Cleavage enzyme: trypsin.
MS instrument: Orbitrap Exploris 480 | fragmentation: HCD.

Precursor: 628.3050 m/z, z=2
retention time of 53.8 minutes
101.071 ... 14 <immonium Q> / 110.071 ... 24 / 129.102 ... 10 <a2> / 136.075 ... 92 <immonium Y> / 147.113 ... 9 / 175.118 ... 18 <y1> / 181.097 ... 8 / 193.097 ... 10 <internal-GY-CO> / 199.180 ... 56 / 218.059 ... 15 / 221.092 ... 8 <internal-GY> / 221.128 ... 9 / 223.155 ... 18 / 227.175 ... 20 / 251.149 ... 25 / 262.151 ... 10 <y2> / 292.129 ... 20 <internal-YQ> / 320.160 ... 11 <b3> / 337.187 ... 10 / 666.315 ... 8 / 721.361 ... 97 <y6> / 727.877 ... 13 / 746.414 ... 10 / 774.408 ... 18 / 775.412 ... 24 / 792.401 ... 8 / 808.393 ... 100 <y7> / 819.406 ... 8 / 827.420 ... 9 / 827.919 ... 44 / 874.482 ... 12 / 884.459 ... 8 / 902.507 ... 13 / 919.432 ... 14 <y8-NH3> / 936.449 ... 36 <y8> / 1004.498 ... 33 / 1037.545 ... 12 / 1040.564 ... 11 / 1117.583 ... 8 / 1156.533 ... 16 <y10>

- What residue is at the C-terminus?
  Arginine, i.e. R.

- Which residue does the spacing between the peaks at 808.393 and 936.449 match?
  Delta = 128.056; match: glutamine (Q) (residue mass 128.059).

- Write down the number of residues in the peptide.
  11 residues long.

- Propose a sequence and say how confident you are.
  VGYQSPSQFSR
ID confidence: 99%

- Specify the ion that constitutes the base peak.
  The ion observed at m/z 808.393 is y7. It represents the last 7 residues (SPSQFSR), charge 1+.